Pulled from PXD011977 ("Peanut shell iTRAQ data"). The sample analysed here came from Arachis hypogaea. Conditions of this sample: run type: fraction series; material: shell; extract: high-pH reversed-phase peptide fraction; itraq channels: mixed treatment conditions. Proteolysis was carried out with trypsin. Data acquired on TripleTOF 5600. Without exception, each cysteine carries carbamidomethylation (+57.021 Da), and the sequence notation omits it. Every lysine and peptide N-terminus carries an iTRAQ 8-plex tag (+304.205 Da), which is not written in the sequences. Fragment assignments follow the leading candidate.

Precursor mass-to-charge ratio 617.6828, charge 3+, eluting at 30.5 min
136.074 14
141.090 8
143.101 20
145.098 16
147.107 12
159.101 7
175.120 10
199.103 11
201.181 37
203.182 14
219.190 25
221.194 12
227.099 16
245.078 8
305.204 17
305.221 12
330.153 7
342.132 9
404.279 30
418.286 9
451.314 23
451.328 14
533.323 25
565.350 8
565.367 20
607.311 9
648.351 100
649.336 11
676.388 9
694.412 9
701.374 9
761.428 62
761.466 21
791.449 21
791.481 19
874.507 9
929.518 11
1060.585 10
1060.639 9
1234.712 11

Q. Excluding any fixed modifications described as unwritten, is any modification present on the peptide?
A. No, there is none to report.

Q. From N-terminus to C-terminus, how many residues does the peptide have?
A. 11 amino acid residues.

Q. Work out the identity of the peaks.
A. y1 at 451.314; y2 at 565.367; y3 at 694.412; y4 at 791.449; b1 at 404.279; b2 at 533.323; b3 at 648.351; b4 at 761.428; b5 at 874.507; b7 at 1060.585; y3-18 at 676.388; int(ED) at 245.078

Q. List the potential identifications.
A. VEDLLADPENK
Probability correct: 99%

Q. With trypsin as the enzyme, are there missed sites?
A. Zero.

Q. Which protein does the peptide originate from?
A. Alanine--tRNA ligase (Ahy_B03g067845, A0A445A7V3), residues 726 to 736 (other genes whose proteins hold it: 1).